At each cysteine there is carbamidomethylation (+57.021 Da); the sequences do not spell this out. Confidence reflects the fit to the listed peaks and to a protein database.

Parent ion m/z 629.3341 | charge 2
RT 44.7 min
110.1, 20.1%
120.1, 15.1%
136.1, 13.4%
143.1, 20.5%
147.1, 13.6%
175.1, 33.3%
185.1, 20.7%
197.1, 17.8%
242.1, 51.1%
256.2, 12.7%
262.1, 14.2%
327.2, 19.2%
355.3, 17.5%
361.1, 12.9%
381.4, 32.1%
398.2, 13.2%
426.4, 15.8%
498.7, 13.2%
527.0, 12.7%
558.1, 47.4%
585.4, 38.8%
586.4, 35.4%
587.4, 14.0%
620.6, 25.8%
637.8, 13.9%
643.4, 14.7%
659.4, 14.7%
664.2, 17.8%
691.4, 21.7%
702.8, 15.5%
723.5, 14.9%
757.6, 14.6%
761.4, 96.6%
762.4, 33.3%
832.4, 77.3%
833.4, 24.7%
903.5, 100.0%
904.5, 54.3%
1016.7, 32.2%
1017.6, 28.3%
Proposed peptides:
* AAVLAAPCSELR | 0.99
Cleavages seen: 7 of 11
Protein's organism: Toxoplasma gondii
Precursor neutral mass: 1256.654 Da
Peak labels: y1 +R (175.1) | y5 (664.2) | y6 +P (761.4) | y6^2 (381.4) | y7 +A (832.4) | y8 +A (903.5) | y9 +L (1016.7) | b2 +AA (143.1) | b3 +V (242.1) | b4 +L (355.3) | b5 +A (426.4) | a4 (327.2) | a5 (398.2) | precursor-H2O^2 (620.6) | y6 M+1 (762.4) | y7 M+1 (833.4) | y8 M+1 (904.5)

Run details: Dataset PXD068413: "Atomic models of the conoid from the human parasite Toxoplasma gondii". The material is from Toxoplasma gondii. enzyme=trypsin. For these measurements the instrument was Orbitrap Eclipse. Fragments were measured at unit resolution, so match them within 0.5 m/z.